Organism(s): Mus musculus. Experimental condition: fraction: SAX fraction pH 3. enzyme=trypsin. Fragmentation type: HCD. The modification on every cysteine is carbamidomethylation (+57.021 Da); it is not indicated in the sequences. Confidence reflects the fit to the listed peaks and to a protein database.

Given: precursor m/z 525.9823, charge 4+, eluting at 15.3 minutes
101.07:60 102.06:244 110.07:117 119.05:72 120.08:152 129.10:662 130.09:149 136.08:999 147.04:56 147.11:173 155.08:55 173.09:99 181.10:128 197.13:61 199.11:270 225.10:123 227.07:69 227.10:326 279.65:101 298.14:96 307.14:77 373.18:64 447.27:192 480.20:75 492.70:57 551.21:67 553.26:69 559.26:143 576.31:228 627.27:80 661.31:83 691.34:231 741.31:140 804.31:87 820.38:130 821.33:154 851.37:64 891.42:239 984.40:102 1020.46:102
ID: YCRFNQDPEAEDEGRSK
Match probability: 0.99
Theoretical neutral mass: 2099.8967 Da
Intensity explained: 79%
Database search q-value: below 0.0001
Species: Mus musculus
Neutral mass: 2099.900 Da
Marked peaks:
101.07	imm(Q)
102.06	imm(E)
120.08	imm(F)
129.10	y1-H2O+
130.09	y1-NH3+
136.08	imm(Y)
147.11	y1+
199.11	internal-PE-CO
227.10	internal-PE
279.65	y5-H2O++
298.14	internal-PEA
373.18	y10+++
447.27	y4+
480.20	b3+
492.70	b7++
559.26	y10++
576.31	y5+
627.27	b4+
691.34	y6+
741.31	b5+
820.38	y7+
851.37	b6-H2O+
891.42	y8+
984.40	b7+
1020.46	y9+